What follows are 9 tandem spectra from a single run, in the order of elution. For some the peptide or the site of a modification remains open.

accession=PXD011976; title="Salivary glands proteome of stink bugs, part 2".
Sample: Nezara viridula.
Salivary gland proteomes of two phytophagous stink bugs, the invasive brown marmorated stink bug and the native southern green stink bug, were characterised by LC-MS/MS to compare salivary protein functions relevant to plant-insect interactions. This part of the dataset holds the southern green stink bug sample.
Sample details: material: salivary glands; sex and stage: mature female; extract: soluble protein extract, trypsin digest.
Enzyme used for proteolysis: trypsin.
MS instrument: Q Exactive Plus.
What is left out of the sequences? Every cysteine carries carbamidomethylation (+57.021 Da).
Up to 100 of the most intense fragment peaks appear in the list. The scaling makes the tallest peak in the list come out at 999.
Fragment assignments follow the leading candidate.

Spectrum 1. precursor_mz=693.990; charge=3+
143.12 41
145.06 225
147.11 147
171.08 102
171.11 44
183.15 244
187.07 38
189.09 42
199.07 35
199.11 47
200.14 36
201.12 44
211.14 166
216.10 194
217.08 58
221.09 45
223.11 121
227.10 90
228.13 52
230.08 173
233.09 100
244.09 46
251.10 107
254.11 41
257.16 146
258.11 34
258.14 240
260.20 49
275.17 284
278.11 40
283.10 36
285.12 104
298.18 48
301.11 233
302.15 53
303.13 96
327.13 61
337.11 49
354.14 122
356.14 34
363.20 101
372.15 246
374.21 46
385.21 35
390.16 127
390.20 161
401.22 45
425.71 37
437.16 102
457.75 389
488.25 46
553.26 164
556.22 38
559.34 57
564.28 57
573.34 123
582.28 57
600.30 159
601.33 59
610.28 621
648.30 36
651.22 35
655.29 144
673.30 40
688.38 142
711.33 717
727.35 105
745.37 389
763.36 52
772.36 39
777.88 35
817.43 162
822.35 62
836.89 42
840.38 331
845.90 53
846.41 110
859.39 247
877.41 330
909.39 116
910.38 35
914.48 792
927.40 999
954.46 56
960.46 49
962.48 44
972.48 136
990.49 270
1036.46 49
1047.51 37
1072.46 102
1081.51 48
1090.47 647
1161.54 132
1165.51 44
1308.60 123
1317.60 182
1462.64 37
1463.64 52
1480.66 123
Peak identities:
| m/z | ion |
|---|---|
| 147.11 | y1 |
| 745.37 | y7 |
| 960.46 | y9 |
| 1161.54 | y12 |
| 1308.60 | y13 |
| 777.88 | y15++ |
| 230.08 | b2 |
| 301.11 | b3 |
| 372.15 | b4 |
| 673.30 | b7 |
| 772.36 | b8 |
| 845.90 | y17-H2O++ |
| 846.41 | y17-NH3++ |
| 283.10 | b3-H2O |
| 354.14 | b4-H2O |
| 655.29 | b7-H2O |
| 1317.60 | b14-H2O |
Rank 1: NDAAPGFVFGGSSQPTTDSPK (prob. 95%)
Bonds covered: 10 of 20; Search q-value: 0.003

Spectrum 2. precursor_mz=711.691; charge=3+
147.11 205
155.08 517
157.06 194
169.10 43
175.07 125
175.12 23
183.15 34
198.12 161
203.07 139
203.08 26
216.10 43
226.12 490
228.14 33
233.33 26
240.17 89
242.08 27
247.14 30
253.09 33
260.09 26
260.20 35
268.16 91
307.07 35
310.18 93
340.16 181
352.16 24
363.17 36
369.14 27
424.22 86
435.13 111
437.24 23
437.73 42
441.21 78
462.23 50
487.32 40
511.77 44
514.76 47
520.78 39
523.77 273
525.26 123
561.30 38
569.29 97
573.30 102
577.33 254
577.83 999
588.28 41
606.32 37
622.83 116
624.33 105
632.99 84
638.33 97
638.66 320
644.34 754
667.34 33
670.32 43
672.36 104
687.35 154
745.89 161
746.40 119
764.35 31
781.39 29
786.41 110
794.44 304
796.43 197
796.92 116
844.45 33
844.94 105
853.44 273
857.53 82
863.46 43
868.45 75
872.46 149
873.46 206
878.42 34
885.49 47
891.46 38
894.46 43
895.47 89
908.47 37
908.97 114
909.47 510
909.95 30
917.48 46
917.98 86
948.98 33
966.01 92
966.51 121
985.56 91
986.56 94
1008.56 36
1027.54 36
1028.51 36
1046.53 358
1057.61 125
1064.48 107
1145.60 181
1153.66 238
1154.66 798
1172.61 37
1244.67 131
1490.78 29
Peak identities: no ion series assigned
Rank 1: unidentified

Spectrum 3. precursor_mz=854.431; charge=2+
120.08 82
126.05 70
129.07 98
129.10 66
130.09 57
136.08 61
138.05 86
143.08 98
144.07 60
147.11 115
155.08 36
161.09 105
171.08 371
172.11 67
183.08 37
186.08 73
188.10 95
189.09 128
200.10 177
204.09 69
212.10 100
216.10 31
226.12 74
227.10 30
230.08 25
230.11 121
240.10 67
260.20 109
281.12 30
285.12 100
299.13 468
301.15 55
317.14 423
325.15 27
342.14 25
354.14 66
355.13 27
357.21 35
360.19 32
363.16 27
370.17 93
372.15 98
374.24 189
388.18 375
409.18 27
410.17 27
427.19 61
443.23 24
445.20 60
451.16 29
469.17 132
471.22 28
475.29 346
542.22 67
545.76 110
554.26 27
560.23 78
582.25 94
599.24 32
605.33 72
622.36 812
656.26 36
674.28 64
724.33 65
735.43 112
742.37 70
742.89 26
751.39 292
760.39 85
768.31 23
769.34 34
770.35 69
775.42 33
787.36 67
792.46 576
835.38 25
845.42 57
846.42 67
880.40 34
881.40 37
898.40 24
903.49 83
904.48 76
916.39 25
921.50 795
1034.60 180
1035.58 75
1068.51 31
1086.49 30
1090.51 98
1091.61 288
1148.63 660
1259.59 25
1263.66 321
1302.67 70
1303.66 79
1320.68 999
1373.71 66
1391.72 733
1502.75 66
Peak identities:
| m/z | ion |
|---|---|
| 147.11 | y1 |
| 1263.66 | y10 |
| 1320.68 | y11 |
| 1391.72 | y12 |
| 317.14 | b4 |
| 388.18 | b5 |
| 445.20 | b6 |
| 129.10 | y1-H2O |
| 130.09 | y1-NH3 |
| 1302.67 | y11-H2O |
| 1303.66 | y11-NH3 |
| 1373.71 | y12-H2O |
| 299.13 | b4-H2O |
| 370.17 | b5-H2O |
| 427.19 | b6-H2O |
| 360.19 | a5 |
| 845.42 | precursor-H2O++ |
| 200.10 | internal-AAG |
| 212.10 | internal-SAA-H2O |
| 230.11 | internal-SAA |
| 301.15 | internal-SAAA |
Rank 1: SSAAAGLCSWVINIMK (prob. 65%)

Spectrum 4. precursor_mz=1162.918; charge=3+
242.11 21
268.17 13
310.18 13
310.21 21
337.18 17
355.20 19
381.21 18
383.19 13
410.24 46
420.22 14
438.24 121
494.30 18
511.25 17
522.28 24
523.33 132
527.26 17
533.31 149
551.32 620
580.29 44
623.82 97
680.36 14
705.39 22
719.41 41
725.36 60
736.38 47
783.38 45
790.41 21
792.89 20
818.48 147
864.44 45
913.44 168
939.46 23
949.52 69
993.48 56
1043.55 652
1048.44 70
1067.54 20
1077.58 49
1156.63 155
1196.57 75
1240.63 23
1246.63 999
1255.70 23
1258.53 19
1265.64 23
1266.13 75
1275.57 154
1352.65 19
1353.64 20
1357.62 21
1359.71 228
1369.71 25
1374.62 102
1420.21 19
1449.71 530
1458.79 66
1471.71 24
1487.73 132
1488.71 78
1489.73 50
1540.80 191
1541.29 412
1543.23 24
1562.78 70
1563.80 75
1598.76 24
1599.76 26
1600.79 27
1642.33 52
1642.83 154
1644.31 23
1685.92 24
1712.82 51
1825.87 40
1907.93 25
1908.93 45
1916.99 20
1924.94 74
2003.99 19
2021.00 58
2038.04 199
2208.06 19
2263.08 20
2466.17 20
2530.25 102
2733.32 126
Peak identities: no ion series assigned
Rank 1: not identified

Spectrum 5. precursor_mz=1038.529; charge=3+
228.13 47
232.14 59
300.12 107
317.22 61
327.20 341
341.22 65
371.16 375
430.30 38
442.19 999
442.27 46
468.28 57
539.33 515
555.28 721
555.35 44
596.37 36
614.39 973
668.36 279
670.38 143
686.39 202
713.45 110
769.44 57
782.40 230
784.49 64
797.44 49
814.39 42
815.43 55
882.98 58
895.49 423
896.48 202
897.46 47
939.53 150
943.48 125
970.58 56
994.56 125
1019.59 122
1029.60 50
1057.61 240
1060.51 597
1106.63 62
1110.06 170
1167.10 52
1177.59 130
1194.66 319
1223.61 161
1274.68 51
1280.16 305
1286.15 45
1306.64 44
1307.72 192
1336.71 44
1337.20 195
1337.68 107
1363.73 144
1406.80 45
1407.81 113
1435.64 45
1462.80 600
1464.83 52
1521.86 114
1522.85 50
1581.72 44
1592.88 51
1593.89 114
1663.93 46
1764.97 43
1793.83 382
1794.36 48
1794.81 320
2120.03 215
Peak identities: no ion series assigned
Rank 1: none found

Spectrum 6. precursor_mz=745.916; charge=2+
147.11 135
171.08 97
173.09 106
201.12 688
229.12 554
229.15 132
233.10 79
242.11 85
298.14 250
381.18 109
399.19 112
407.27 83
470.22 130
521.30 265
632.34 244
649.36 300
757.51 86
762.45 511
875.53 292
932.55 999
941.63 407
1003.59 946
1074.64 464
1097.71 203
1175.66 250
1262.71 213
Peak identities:
| m/z | ion |
|---|---|
| 147.11 | y1 |
| 762.45 | y8 |
| 875.53 | y9 |
| 932.55 | y10 |
| 1003.59 | y11 |
| 201.12 | y2-NH3 |
Rank 1: MVGLSAGISVSGTIAK (prob. 90%)
Bonds covered: 5 of 15; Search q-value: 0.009

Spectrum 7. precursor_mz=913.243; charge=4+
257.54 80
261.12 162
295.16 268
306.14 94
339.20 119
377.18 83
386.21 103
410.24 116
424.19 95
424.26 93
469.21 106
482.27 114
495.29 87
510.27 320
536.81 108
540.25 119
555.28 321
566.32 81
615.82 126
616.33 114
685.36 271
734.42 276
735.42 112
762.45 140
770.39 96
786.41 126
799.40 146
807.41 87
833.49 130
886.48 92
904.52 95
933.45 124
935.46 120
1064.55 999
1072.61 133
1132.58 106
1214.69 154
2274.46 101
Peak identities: no ion series assigned
Rank 1: no peptide assigned

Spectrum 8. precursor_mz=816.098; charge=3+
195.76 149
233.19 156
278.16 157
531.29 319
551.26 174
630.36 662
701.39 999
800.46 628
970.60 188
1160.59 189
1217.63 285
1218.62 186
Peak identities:
| m/z | ion |
|---|---|
| 531.29 | y4 |
| 630.36 | y5 |
| 701.39 | y6 |
| 800.46 | y7 |
| 1217.63 | y11 |
Rank 1: EAPDYLLTNIVGSCLVAVVEQR (prob. 90%)
Bonds covered: 5 of 21; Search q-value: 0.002

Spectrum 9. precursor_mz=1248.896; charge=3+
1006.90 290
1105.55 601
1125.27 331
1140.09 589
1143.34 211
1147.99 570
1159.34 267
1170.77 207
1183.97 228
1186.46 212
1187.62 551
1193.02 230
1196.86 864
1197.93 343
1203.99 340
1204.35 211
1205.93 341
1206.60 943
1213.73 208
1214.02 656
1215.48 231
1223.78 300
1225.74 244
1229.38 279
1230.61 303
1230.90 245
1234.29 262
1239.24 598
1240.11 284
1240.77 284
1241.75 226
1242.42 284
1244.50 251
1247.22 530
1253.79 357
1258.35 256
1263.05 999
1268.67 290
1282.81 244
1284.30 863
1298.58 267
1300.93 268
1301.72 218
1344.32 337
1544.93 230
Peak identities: no ion series assigned
Rank 1: not identified